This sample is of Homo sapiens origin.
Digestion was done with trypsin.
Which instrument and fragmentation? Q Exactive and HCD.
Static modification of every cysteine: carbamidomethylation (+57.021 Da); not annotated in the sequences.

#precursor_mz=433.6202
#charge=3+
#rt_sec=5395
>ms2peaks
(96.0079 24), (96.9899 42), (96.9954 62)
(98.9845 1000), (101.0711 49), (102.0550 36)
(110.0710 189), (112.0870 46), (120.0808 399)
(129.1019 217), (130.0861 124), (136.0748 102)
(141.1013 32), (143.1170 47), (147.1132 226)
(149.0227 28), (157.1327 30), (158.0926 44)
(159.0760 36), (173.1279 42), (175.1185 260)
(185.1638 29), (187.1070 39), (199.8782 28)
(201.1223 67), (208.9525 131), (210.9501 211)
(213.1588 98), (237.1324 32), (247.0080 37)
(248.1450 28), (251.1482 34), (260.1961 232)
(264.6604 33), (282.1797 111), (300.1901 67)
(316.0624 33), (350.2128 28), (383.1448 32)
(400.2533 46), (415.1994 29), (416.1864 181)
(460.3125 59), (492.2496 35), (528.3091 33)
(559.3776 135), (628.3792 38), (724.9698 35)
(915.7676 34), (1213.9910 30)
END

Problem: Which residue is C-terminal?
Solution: K (lysine).

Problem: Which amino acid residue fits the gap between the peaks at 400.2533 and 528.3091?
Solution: The observed gap, 128.0558, agrees with the residue mass of glutamine (Q), 128.0586.

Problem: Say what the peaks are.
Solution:
260.1961	y2
147.1132	y1
129.1019	y1-H2O
559.3776	y5
130.0861	y1-NH3
460.3125	y4
101.0711	Imm-Q
400.2533	b4
528.3091	b5
264.6604	b5++

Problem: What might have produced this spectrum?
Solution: {"KSALQVLVSILK": "99%"}

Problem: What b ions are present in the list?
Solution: b4 and b5.